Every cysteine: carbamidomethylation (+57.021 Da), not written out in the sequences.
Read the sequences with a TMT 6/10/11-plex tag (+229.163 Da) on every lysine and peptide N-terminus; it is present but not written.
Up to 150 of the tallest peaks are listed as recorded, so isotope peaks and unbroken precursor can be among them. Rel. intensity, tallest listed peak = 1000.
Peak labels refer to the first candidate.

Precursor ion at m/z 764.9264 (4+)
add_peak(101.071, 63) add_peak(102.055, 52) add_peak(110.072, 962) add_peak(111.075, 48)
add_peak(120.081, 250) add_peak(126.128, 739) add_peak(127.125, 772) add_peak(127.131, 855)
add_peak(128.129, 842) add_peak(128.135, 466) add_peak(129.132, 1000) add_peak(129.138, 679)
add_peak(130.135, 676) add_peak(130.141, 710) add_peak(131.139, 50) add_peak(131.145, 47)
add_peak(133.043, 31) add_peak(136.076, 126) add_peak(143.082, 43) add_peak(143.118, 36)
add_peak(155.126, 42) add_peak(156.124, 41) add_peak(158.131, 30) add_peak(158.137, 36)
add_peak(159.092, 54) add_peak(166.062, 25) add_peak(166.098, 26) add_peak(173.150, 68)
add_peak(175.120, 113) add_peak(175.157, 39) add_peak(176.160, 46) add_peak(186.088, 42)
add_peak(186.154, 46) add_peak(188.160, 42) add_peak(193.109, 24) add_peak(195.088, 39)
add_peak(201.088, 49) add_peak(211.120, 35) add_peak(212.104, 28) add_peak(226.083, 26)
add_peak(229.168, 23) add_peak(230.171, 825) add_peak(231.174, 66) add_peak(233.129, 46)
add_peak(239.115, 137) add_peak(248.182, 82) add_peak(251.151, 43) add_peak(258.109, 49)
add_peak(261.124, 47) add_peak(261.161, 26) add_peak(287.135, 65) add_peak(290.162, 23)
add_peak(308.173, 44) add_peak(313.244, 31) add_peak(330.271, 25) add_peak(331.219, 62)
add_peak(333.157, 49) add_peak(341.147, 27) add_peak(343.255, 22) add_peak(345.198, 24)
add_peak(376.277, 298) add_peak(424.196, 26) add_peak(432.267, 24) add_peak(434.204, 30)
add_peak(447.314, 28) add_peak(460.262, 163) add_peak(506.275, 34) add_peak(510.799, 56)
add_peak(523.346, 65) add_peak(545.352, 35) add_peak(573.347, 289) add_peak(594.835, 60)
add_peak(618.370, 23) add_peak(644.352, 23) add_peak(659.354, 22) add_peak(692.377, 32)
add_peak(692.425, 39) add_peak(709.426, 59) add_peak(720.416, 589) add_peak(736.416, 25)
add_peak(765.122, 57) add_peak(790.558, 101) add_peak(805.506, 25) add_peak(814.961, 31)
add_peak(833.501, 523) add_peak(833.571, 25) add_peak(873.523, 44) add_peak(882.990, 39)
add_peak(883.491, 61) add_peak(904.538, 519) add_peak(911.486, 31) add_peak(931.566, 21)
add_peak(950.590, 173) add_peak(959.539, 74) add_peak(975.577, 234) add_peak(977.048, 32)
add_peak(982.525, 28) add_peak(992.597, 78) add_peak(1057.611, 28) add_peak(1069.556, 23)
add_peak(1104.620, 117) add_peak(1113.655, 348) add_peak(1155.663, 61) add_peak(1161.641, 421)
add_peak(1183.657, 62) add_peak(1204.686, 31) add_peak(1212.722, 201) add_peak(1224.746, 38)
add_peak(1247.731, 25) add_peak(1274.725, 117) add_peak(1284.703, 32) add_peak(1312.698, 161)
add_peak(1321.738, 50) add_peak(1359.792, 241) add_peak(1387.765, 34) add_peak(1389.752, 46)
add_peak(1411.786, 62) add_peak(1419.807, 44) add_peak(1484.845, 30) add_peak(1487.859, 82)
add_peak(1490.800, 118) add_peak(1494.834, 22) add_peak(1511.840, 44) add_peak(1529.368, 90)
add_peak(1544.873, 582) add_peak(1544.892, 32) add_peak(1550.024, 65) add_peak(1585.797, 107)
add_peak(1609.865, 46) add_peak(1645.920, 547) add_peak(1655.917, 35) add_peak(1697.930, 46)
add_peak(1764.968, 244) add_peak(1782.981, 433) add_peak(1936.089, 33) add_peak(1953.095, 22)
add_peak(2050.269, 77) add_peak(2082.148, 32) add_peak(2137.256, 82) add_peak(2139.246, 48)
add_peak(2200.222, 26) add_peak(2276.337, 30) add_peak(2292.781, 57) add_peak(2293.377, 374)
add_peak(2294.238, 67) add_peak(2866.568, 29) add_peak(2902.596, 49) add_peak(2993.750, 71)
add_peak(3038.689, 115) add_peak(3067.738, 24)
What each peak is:
376.277	y1
790.558	y3
950.590	y4
1113.655	y5
1212.722	y6
1359.792	y7
1487.859	y8
1544.873	y9
1645.920	y10
1782.981	y11
1953.095	y13
977.048	y13++
2082.148	y14
331.219	b1
460.262	b2
573.347	b3
720.416	b4
833.501	b5
904.538	b6
975.577	b7
1104.620	b8
1161.641	b9
1274.725	b10
1411.786	b11
1764.968	y11-H2O
882.990	y11-H2O++
1494.834	b12-H2O
432.267	a2
545.352	a3
692.425	a4
805.506	a5
143.082	internal-AA
186.088	internal-GQ
201.088	internal-AE
211.120	internal-HT-CO
239.115	internal-HT
251.151	internal-IH
258.109	internal-AEG
261.161	internal-LF
287.135	internal-TGQ
308.173	internal-GIH
333.157	internal-GQF
424.196	internal-HTGQ
434.204	internal-TGQF
101.071	imm. Q
102.055	imm. E
110.072	imm. H
120.081	imm. F
133.043	imm. C(cam)
136.076	imm. Y
230.171	cleaved tag
126.128	tag reporter
127.125	tag reporter
127.131	tag reporter
128.129	tag reporter
128.135	tag reporter
129.132	tag reporter
129.138	tag reporter
130.135	tag reporter
130.141	tag reporter
131.139	tag reporter
131.145	tag reporter
111.075	imm. H 13C
231.174	cleaved tag 13C
883.491	y11-H2O++ 13C
Assignment: TELFIAAEGIHTGQFVYCGKK
Conf.: confident, 99%
PTMs: only the fixed ones | Chemical formula: C132[13C]12H225N30[15N]3O37S | Precursor mass error: -0.3 ppm | Share of listed intensity explained: 80% | Bonds covered: 19 of 20 | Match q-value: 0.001 | Measured neutral mass: 3055.676 Da

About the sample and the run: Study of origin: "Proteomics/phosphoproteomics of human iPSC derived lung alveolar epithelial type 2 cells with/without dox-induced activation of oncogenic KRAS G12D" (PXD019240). The origin of the sample is Homo sapiens. Recorded for this sample: strain: iPSC line with NKX2-1 GFP and SFTPC tdTomato reporters; material: iPSC-derived alveolar epithelial type 2 cells; genotype: doxycycline-inducible KRAS G12D in AAVS1; extract: whole proteome; tmt mix: doxycycline vs vehicle. For digestion, trypsin was used. The measurements were made on Q Exactive HF-X. The peak lists were processed by MaxQuant, which moves fragments of known charge to their 1+ m/z.